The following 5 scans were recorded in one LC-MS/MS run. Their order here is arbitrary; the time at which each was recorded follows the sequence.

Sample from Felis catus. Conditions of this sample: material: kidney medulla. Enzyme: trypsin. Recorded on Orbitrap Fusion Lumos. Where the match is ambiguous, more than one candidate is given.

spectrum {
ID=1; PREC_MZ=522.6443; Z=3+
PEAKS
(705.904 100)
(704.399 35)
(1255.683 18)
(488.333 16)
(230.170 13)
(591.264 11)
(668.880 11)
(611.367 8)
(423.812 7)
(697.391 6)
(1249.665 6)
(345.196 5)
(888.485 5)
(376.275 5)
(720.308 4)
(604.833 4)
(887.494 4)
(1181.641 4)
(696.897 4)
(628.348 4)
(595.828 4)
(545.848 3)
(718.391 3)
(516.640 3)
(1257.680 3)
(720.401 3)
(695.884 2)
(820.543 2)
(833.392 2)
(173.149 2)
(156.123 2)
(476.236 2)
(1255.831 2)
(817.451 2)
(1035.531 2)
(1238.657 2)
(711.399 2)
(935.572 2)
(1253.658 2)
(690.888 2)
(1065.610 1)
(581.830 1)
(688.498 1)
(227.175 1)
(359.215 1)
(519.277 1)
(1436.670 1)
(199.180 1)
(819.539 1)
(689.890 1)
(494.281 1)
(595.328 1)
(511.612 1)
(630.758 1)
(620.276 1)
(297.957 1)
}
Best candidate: [TMT6plex]-DMDELK[TMT6plex]K[TMT6plex] (prob. 0.99)
Explained peaks:
376.275,y1
423.812,y3^2+
488.333,y4^2+
545.848,y5^2+
611.367,y6^2+
345.196,b1
476.236,b2
591.264,b3
720.308,b4
833.392,b5
595.828,b6^2+
516.640,precursor-18^3+
230.170,whole tag
Eluted at 38.5 min

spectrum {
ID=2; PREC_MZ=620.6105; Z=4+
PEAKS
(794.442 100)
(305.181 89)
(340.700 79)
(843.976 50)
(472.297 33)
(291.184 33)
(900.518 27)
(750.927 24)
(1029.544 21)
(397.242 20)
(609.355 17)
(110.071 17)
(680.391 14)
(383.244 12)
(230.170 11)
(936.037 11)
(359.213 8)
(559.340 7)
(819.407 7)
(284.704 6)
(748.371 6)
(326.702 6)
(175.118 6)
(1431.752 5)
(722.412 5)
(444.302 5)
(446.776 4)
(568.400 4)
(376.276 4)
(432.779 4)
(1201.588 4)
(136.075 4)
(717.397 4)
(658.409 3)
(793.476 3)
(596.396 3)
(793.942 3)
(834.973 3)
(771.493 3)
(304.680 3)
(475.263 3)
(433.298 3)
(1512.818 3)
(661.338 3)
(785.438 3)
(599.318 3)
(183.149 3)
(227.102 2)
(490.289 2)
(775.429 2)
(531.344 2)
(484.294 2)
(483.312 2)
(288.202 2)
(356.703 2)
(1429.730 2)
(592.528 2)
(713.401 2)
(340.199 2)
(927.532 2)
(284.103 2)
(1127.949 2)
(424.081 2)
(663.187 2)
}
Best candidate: [TMT6plex]-EIHALVSGGK[TMT6plex]PLASWTAQR (prob. 0.99)
Explained peaks:
175.118,y1
475.263,y4
661.338,y5
748.371,y6
819.407,y7
1029.544,y9
722.412,y11^2+
750.927,y12^2+
794.442,y13^2+
843.976,y14^2+
900.518,y15^2+
936.037,y16^2+
359.213,b1
472.297,b2
609.355,b3
305.181,b3^2+
680.391,b4
340.700,b4^2+
793.476,b5
397.242,b5^2+
446.776,b6^2+
490.289,b7^2+
484.294,b10^3+
785.438,y13-18^2+
834.973,y14-18^2+
927.532,y16-17^2+
444.302,a2
559.340,int SGGK[TMT6plex]
568.400,int K[TMT6plex]PL
110.071,H immonium
230.170,whole tag
Eluted at 87.8 min

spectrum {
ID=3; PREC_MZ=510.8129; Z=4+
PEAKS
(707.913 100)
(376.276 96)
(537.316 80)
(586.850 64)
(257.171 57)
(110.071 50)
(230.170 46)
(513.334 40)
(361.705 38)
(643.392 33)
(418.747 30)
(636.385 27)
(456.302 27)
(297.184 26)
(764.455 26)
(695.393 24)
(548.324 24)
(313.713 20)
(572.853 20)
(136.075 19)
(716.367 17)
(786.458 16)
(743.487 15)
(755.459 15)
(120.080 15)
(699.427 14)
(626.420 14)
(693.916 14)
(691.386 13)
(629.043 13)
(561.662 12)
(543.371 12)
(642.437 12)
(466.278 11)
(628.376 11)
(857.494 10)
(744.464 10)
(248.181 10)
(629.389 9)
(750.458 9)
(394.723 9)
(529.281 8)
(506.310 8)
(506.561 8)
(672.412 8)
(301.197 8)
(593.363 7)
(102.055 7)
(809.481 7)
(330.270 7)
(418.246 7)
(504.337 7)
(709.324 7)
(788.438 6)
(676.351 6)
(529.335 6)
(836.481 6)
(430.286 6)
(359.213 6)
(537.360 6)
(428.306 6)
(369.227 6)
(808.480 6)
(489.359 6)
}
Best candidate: [TMT6plex]-ELEDK[TMT6plex]VIELHK[TMT6plex] (prob. 0.99)
Explained peaks:
376.276,y1
513.334,y2
257.171,y2^2+
626.420,y3
313.713,y3^2+
755.459,y4
359.213,b1
716.367,b4
537.316,b5^2+
586.850,b6^2+
643.392,b7^2+
707.913,b8^2+
764.455,b9^2+
369.227,y4-18^2+
506.310,precursor-18^4+
506.561,precursor-17^4+
102.055,E immonium
110.071,H immonium
230.170,whole tag
Eluted at 79.5 min

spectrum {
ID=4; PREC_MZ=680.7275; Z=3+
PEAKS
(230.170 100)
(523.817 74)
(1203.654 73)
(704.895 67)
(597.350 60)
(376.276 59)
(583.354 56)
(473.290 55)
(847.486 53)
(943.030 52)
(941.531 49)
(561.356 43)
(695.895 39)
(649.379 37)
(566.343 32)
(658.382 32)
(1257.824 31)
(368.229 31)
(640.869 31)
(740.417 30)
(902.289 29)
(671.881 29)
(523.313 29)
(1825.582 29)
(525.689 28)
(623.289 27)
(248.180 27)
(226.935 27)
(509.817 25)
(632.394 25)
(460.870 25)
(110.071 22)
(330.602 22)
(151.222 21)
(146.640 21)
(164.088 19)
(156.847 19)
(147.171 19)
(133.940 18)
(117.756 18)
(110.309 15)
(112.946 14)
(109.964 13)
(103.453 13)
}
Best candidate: [TMT6plex]-K[TMT6plex]TQETFSQAGQK[TMT6plex] (prob. 0.99)
Explained peaks:
376.276,y1
561.356,y3
632.394,y4
847.486,y6
473.290,b4^2+
523.817,b5^2+
597.350,b6^2+
640.869,b7^2+
704.895,b8^2+
740.417,b9^2+
695.895,b8-18^2+
230.170,whole tag
Eluted at 24.8 min

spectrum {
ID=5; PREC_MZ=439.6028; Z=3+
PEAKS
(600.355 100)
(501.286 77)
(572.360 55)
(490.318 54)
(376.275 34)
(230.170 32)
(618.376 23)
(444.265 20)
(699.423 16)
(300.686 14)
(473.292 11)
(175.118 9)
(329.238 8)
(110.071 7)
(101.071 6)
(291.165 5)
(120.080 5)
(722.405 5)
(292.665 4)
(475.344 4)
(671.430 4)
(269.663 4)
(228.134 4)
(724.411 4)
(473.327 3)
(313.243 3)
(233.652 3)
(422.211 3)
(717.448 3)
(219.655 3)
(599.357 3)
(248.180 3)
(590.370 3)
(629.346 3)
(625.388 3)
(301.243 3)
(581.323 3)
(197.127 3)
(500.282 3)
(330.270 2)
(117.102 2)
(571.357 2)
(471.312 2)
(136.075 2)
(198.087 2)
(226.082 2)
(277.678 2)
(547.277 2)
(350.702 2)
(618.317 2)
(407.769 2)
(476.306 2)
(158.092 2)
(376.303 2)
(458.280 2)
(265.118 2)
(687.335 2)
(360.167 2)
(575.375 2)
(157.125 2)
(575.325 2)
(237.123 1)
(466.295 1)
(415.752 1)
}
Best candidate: [TMT6plex]-VDGVVQNK[TMT6plex] (prob. 0.99)
Explained peaks:
376.275,y1
490.318,y2
618.376,y3
717.448,y4
329.238,b1
444.265,b2
501.286,b3
600.355,b4
699.423,b5
301.243,a1
473.292,a3
572.360,a4
671.430,a5
228.134,int VQ
101.071,Q immonium
230.170,whole tag
Eluted at 33.6 min